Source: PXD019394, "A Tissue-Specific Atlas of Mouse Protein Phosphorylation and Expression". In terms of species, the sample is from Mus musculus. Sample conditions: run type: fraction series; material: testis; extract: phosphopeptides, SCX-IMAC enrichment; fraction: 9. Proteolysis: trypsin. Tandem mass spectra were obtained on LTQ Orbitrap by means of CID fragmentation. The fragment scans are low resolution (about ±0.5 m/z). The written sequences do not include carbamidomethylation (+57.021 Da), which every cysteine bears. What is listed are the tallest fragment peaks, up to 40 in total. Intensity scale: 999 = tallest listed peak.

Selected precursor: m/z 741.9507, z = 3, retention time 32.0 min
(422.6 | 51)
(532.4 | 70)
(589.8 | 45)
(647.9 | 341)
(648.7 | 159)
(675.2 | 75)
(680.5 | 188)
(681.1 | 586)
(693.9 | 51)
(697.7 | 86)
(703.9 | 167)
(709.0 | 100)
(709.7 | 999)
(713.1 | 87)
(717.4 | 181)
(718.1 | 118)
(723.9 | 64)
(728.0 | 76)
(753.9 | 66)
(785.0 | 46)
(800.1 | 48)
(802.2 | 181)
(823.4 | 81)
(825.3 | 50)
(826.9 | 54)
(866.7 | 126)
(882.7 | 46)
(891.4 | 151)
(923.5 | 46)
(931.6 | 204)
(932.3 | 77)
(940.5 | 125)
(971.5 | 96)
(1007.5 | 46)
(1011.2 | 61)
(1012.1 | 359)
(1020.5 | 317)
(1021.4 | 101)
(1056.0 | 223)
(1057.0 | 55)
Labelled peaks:
y11^2 589.8
y17-H3PO4^3 647.9
b12-H3PO4^2 or y13-H3PO4^2 697.7
parent-H3PO4^3 709.7
b13-H2O^2 or y14-H2O^2 802.2
y15-H3PO4^2 826.9
y16-H3PO4^2 891.4
y16-H2O^2 931.6
y16^2 940.5
y17-H3PO4^2 971.5
y17^2 1020.5
y18^2 1056.0
Candidates, best first:
1) IACEEEFS(ph)DSDEEGEGGRK: leaning
2) IACEEEFSDS(ph)DEEGEGGRK: doubtful
Too few site-determining ions to place the modification firmly.
Protein: Histone deacetylase 1 (Hdac1, O09106) | Observed mass: 2222.830 Da